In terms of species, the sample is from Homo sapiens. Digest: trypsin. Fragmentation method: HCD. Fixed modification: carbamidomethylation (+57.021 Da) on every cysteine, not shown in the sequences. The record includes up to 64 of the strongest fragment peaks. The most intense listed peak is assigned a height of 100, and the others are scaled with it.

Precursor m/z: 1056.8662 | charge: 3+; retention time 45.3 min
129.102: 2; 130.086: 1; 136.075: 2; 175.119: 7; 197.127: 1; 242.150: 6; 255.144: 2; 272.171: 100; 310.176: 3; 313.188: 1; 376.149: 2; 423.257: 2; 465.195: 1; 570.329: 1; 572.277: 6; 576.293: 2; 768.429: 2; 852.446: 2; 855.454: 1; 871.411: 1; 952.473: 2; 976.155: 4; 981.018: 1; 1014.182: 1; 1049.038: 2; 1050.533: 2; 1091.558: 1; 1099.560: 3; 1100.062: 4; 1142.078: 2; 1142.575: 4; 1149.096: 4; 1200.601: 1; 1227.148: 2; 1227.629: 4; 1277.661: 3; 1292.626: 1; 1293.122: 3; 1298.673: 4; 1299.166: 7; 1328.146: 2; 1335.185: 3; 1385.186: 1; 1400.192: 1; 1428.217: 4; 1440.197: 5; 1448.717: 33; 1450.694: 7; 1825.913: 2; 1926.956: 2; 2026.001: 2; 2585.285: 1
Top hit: GALAGEDTGVVTHEQFKAALRMVVDQGDPR via the M+1 peak
Match confidence: probable
PTMs: none; Chemical formula: C135H219N41O45S; Explained intensity: 79%; Protein's organism: Homo sapiens; Measured neutral mass: 3167.577 Da (M+1 peak); Stretches of unproven order: G1-L3, G5-E6, G9-V10, H13-M22, V23-D25, Q26-D28
Fragment ions: 175.119 [y1]; 272.171 [y2]; 572.277 [y5]; 1049.038 [y18^2]; 1099.560 [y19^2]; 1149.096 [y20^2]; 1227.148 [y22^2]; 1277.661 [y23^2]; 1335.185 [y24^2]; 1428.217 [y26^2]; 976.155 [y27^3]; 242.150 [b3]; 313.188 [b4]; 871.411 [b10]; 1142.078 [b22^2]; 1298.673 [b25^2]; 1448.717 [b28^2]; 255.144 [y2-17]; 952.473 [b11-18]; 1440.197 [b28-17^2]; 1050.533 [prec-18^3]; 1100.062 [y19^2 isotope]; 1142.575 [b22^2 isotope]; 1299.166 [b25^2 isotope]